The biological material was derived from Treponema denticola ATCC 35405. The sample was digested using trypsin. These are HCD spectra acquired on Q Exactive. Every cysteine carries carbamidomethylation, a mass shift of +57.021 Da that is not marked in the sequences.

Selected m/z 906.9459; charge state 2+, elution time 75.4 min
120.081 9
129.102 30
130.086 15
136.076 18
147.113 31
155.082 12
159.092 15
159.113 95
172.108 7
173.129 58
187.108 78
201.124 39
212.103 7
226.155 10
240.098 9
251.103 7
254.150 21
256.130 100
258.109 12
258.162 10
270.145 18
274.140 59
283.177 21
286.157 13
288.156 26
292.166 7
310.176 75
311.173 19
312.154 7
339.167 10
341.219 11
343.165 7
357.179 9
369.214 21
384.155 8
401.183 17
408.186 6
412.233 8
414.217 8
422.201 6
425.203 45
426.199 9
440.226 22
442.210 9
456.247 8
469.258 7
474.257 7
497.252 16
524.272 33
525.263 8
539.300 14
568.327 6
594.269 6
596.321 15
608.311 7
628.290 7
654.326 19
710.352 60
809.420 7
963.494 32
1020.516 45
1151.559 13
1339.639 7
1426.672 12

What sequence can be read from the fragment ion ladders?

Precursor m/z 906.9459, charge 2+, neutral mass 1811.877 Da.

y series from the C-terminal end, starting value H2O + H+ (19.018):
y1 147.113: +128.095 = K
y2 310.176: +163.063 = Y
y3 425.203: +115.027 = D
y4 524.272: +99.069 = V
y5 710.352: +186.080 = W
y6 809.420: +99.068 = V
y8 963.494: +154.074 = possibly G + P (order not shown)
y9 1020.516: +57.022 = G
y10 1151.559: +131.043 = M
y12 1339.639: +188.080 = possibly G + M, or S + T (order not shown)
y13 1426.672: +87.033 = S
The last y ion falls 386.21 short of MH+, which corresponds to a stretch that the mass alone does not identify

b series, read from the N-terminus, starting from a proton (1.007):
b2 187.108: +186.101 = possibly S + V (order not shown)
b3 274.140: +87.032 = S
b5 474.257: +200.117 = possibly L/I + S, or T + V (order not shown)

Across the two ladders, b 274.140 to the complement of y 1426.672: 113.08 = L/I

Result: [186.101]SLS[188.080]MG[154.074]VWVDYK, incomplete where a mass is shown. Read L as L or I.

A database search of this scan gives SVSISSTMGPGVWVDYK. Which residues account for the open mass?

186.101 = SV (calculated 186.100)
188.080 = ST (calculated 188.080)
154.074 = PG (calculated 154.074)
The peptide's calculated mass is 1811.876 Da.

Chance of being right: 99%
Ions assigned: y1-H2O 129.102; y1-NH3 130.086; immonium Y 136.076; y1 147.113; GP internal 155.082; immonium W 159.092; a2 159.113; SI-CO internal 173.129; b2 187.108; SI internal 201.124; GPG internal 212.103; PGV internal 254.150; b3-H2O 256.130; VW-CO internal 258.162; SIS-H2O internal 270.145; b3 274.140; VW internal 286.157; SIS internal 288.156; y2-H2O 292.166; y2 310.176; GPGV internal 311.173; b4-H2O 369.214; WVD internal 401.183; y3 425.203; b5-H2O 456.247; b5 474.257; y4 524.272; PGVWV internal 539.300; PGVWVD internal 654.326; y5 710.352; y6 809.420; y8 963.494; y9 1020.516; y10 1151.559; y12 1339.639; y13 1426.672